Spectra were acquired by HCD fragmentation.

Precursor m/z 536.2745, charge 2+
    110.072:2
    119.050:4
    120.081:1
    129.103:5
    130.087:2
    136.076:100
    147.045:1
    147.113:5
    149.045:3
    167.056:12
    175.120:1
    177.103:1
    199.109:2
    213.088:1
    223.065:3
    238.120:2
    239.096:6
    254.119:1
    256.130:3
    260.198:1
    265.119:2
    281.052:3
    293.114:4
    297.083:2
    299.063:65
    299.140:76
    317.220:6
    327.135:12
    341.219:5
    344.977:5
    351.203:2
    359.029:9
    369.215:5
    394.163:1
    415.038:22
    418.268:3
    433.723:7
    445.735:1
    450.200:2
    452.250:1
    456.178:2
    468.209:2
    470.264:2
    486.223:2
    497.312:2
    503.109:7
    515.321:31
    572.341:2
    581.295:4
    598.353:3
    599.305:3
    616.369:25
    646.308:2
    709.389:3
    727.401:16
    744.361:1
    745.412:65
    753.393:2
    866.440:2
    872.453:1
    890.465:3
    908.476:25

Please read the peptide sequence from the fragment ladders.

With m/z 536.2745 and charge 2+, the precursor has a neutral mass of 1070.534 Da.

Take water plus a proton (19.018) as the start and read the y series from the C-terminus:
y1 147.113: +128.095 = K
y2 260.198: +113.085 = L/I
y3 317.220: +57.022 = G
y4 418.268: +101.048 = T
y5 515.321: +97.053 = P
y6 616.369: +101.048 = T
y7 745.412: +129.043 = E
y8 908.476: +163.064 = Y
What remains between the final y ion and the whole peptide (MH+)? 163.07 = Y

b series | from N-terminus | start H+ (1.007):
b2 327.135: +326.128 = a gap consistent with Y + Y
b3 456.178: +129.043 = E

This spectrum was matched to YYETPTGIK, which has a computed mass of 1070.528 Da. The ladders do not distinguish L from I.

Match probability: 99%
Explained peaks:
* 129.103 = y(1)-H2O
* 130.087 = y(1)-NH3
* 136.076 = imm. Y
* 147.113 = y(1)
* 199.109 = int TP
* 238.120 = int PTG-H2O
* 256.130 = int PTG
* 260.198 = y(2)
* 265.119 = int YE-CO
* 293.114 = int YE
* 299.140 = a(2)
* 317.220 = y(3)
* 327.135 = b(2)
* 369.215 = int PTGI
* 394.163 = int YET
* 418.268 = y(4)
* 445.735 = y(8)-H2O^2+
* 456.178 = b(3)
* 497.312 = y(5)-H2O
* 515.321 = y(5)
* 598.353 = y(6)-H2O
* 616.369 = y(6)
* 727.401 = y(7)-H2O
* 745.412 = y(7)
* 890.465 = y(8)-H2O
* 908.476 = y(8)